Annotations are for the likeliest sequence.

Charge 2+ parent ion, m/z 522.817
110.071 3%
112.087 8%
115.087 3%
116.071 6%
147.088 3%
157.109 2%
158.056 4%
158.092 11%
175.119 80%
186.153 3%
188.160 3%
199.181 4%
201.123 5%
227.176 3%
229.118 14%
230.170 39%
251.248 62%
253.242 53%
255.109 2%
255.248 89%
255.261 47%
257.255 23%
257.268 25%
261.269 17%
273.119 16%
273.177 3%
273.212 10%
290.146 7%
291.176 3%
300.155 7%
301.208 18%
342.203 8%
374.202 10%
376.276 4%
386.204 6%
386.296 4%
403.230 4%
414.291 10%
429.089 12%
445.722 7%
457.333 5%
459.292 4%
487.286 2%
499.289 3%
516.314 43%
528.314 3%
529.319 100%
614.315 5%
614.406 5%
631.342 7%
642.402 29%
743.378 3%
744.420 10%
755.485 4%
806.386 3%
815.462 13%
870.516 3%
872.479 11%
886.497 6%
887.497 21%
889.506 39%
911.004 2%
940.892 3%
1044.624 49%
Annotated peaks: 175.119 [y1] | 290.146 [y2] | 403.230 [y3] | 516.314 [y4] | 631.342 [y5] | 744.420 [y6] | 301.208 [b1] | 414.291 [b2] | 529.319 [b3] | 642.402 [b4] | 755.485 [b5] | 870.516 [b6] | 157.109 [y1-H2O] | 158.092 [y1-NH3] | 273.119 [y2-NH3] | 386.204 [y3-NH3] | 499.289 [y4-NH3] | 614.315 [y5-NH3] | 273.212 [a1] | 386.296 [a2] | 614.406 [a4] | 1044.624 [precursor] | 342.203 [int LDL] | 112.087 [immonium R-NH3] | 230.170 [cleaved tag]
Candidate: (tmt)-ALDLLDR
Confidence: firm
Next best: n/a
Formula: C43[13C]4H82N11[15N]O14
Theoretical neutral mass: 1043.6178 Da
Share of listed intensity explained: 48%
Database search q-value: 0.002
Precursor neutral mass: 1043.619 Da

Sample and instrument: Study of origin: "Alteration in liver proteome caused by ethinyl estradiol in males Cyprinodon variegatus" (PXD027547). Sample: Cyprinodon variegatus. The study asks how the synthetic estrogen ethinyl estradiol changes the liver proteome of adult male sheepshead minnow. Fish were exposed to 100 ng/L ethinyl estradiol or a DMSO solvent control for 7 days. Five pools per treatment, each of three fish, were labelled in one TMT10-plex set and split into 8 fractions. Sample details: run type: fraction series; material: liver; sex: male; TMT mix: 5 ethinyl estradiol 100 ng/L pools and 5 solvent control (DMSO) pools; time: 7 days exposure. enzyme=trypsin. Spectra from LTQ Orbitrap Elite.